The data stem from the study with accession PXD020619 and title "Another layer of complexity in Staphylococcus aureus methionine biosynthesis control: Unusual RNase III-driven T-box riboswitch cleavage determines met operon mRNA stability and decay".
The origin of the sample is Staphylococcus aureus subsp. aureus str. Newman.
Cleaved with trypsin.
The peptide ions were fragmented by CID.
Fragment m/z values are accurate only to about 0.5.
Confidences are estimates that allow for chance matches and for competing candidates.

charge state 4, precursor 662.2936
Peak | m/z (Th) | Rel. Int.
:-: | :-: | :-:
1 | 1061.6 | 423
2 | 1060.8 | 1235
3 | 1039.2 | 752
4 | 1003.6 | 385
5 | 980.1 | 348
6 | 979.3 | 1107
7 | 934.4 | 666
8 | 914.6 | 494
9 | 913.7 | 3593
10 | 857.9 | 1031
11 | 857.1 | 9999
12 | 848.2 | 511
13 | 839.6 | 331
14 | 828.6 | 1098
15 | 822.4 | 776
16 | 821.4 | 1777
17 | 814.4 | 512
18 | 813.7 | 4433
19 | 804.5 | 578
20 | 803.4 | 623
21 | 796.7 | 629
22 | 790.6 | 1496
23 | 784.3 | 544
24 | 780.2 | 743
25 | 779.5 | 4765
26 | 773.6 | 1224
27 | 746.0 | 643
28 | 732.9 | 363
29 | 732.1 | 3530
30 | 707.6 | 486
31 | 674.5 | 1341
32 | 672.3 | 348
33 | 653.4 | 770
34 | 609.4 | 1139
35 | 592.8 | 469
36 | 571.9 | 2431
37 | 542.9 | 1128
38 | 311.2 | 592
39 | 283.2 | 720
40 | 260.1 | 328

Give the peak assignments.
260.1 is y2 | 674.5 is y11++ | 813.7 is y13++ | 542.9 is y13+++ | 857.1 is y14++ | 571.9 is y14+++ | 913.7 is y15++ | 609.4 is y15+++ | 979.3 is y16++ | 1060.8 is y17++ | 779.5 is y19+++ | 828.6 is y20+++ | 311.2 is b2 | 821.4 is b6 | 934.4 is b7 | 773.6 is y19-H2O+++ | 672.3 is b5-H2O | 803.4 is b6-H2O | 1003.6 is b8-H2O | 283.2 is a2 | 732.1 is y12++ or b11++ | 822.4 is b6 13C

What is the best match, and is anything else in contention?
YFTDYMLSYDYDADKGWHDLK, probability 99%

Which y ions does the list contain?
y2, y11, y13, y14, y15, y16, y17, y19 and y20.